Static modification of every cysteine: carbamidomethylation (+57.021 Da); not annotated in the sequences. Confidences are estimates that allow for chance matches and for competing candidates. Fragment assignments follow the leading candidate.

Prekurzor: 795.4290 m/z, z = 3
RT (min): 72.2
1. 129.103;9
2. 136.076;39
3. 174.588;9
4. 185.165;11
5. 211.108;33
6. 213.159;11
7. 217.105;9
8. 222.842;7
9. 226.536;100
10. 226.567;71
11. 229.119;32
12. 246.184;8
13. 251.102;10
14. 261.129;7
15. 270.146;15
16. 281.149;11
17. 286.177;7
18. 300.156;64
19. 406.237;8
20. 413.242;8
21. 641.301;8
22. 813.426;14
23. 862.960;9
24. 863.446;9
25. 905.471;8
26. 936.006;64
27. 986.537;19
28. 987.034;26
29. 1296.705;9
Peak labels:
246.184: y2
1296.705: y11
936.006: y16(2+)
986.537: y17(2+)
229.119: b2
300.156: b3
413.242: b4
129.103: y1-H2O
211.108: b2-H2O
286.177: int. ALT
136.076: immonium Y
987.034: y17(2+) 13C
Shortlist: {"[+42.0106]-SVALTPSNYLGFNRPLTQHVK": "highly likely, 90%"}
Modifications: acetylation on the N-terminus | Calculated monoisotopic mass: 2383.2648 Da | Error: +0.1 ppm | Bond coverage: 6 of 20 | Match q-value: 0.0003

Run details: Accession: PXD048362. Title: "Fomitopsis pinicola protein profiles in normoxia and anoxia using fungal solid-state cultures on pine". Sample: Fomitopsis pinicola. The protease here was trypsin. Which instrument? Orbitrap Exploris 480.